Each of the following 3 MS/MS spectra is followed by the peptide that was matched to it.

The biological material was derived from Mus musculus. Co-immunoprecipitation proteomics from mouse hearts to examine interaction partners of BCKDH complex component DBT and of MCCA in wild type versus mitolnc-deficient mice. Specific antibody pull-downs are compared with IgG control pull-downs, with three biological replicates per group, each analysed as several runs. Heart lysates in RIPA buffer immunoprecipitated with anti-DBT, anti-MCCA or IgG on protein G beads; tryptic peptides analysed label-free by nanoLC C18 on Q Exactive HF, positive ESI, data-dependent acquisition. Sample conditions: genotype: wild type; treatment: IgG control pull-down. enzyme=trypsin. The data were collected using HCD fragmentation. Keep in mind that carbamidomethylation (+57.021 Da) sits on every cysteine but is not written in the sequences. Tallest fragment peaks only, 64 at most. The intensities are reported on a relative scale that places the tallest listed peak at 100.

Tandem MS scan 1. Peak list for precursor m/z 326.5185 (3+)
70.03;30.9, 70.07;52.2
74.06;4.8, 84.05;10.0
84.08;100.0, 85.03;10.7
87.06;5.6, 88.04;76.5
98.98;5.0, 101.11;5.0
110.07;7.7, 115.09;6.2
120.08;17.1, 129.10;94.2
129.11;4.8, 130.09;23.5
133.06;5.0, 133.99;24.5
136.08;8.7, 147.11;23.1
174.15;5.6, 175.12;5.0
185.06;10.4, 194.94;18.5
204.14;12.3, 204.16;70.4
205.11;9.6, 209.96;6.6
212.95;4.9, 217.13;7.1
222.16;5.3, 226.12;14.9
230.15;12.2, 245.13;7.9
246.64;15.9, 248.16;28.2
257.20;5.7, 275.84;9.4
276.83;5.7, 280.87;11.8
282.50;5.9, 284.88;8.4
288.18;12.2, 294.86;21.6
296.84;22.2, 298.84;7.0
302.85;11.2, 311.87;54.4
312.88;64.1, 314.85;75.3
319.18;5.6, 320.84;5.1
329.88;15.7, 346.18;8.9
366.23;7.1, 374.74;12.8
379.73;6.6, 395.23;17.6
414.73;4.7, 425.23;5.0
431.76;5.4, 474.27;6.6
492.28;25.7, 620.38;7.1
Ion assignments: y1 (147.11), y1++ (74.06), y2 (248.16), y3 (395.23), y4 (492.28), y4++ (246.64), y5 (620.38), y6++ (374.74), y7++ (431.76), y7+++ (288.18), y1-H2O (129.10), y1-NH3 (130.09), y2-H2O (230.15), y4-H2O (474.27), y6-NH3++ (366.23), a1 (88.04), prec-NH3+++ (320.84), int(PFT) (346.18), P immonium (70.07), K-NH3 immonium (84.08), N immonium (87.06), K immonium (101.11), F immonium (120.08)
Possible peptides:
  DNKKPFTK (0.99)
Theoretical neutral mass: 976.5342 Da
Mass error: -0.5 ppm
Cleavages seen: 7 of 7
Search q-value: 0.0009

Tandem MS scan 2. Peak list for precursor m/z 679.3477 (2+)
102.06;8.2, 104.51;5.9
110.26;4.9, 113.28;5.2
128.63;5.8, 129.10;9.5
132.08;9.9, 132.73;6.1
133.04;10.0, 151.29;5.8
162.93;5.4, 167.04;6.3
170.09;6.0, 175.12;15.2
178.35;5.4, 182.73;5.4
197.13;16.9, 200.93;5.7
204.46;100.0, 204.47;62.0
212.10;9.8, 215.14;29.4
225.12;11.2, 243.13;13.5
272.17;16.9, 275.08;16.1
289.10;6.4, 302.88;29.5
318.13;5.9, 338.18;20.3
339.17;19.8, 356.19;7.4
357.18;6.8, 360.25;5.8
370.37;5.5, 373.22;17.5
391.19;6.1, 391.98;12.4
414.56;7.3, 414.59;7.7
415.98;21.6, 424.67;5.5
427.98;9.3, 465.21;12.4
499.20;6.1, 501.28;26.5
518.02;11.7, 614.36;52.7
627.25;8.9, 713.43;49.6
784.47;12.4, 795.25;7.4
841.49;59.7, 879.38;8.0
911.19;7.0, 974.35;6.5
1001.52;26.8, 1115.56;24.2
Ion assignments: y1 (175.12), y2 (272.17), y3 (373.22), y4 (501.28), y5 (614.36), y6 (713.43), y7 (784.47), y8 (841.49), y9 (1001.52), y10 (1115.56), b2 (243.13), b3 (357.18), y3-NH3 (356.19), b2-H2O (225.12), b3-H2O (339.17), b4-H2O (499.20), b6-H2O (627.25), a1 (102.06), a2 (215.14), int(NC) (275.08), int(CGA) (289.10), C(cam) immonium (133.04)
Possible peptides:
  ELNCGAVIQTPR (0.99)
Theoretical neutral mass: 1356.6820 Da
Mass error: -0.8 ppm
Cleavages seen: 10 of 11
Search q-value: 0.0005

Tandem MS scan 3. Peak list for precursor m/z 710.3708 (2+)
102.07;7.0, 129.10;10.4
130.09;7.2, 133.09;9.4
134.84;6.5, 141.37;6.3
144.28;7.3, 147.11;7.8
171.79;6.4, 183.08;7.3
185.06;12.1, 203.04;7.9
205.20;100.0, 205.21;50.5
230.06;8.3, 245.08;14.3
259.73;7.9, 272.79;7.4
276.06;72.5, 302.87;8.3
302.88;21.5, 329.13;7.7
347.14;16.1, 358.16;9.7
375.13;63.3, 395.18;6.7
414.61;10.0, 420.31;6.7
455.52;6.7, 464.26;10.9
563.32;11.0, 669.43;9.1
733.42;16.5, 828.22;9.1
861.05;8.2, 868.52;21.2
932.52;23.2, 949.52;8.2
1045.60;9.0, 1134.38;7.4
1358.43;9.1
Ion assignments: y1 (147.11), y4 (464.26), y5 (563.32), y7 (733.42), y9 (932.52), y10 (1045.60), b2 (276.06), b3 (375.13), y1-H2O (129.10), y1-NH3 (130.09), y7-CH4SO (669.43), y9-CH4SO (868.52), a3 (347.14)
Possible peptides:
  CDVIAQGIVM[+15.9949]AVK (0.99)
Theoretical neutral mass: 1418.7262 Da
Mass error: +0.6 ppm
Cleavages seen: 7 of 12
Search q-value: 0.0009